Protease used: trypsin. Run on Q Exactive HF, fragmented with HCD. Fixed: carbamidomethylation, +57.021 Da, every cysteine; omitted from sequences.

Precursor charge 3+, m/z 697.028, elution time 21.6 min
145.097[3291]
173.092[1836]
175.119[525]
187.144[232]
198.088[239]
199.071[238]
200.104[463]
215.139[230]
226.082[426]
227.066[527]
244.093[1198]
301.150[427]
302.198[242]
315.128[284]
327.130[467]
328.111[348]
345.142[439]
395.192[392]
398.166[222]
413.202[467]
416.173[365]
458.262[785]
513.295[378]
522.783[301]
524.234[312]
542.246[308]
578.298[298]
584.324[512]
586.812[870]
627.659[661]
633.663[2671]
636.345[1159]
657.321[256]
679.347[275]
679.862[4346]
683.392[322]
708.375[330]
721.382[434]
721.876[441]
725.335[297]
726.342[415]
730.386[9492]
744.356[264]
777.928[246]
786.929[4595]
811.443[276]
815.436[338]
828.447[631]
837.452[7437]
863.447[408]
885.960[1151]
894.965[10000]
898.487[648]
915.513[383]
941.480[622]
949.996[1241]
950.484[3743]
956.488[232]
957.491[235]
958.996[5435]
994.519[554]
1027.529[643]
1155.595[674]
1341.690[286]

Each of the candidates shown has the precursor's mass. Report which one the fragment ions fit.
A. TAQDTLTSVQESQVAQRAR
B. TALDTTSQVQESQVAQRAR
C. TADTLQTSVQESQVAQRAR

Selected: A, TAQDTLTSVQESQVAQRAR.

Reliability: 99%
Marked peaks: 145.097 -> a2, 173.092 -> b2, 175.119 -> y1, 187.144 -> TL-CO internal, 200.104 -> AQ internal, 215.139 -> TL internal, 244.093 -> QD internal, 301.150 -> b3, 315.128 -> AQD internal, 327.130 -> QDT-H2O internal, 345.142 -> QDT internal, 398.166 -> b4-H2O, 458.262 -> y8++, 513.295 -> y4-NH3, 522.783 -> y9++, 578.298 -> y10-NH3++, 584.324 -> y5-NH3, 586.812 -> y10++, 636.345 -> y11++, 679.862 -> y12++, 683.392 -> y6-NH3, 721.382 -> y13-H2O++, 721.876 -> y13-NH3++, 730.386 -> y13++, 777.928 -> y14-H2O++, 786.929 -> y14++, 828.447 -> y15-H2O++, 837.452 -> y15++, 885.960 -> y16-H2O++, 894.965 -> y16++, 898.487 -> y8-NH3, 915.513 -> y8, 949.996 -> y17-H2O++, 950.484 -> y17-NH3++, 958.996 -> y17++, 994.519 -> y18++, 1027.529 -> y9-NH3, 1155.595 -> y10-NH3, 1341.690 -> y12-NH3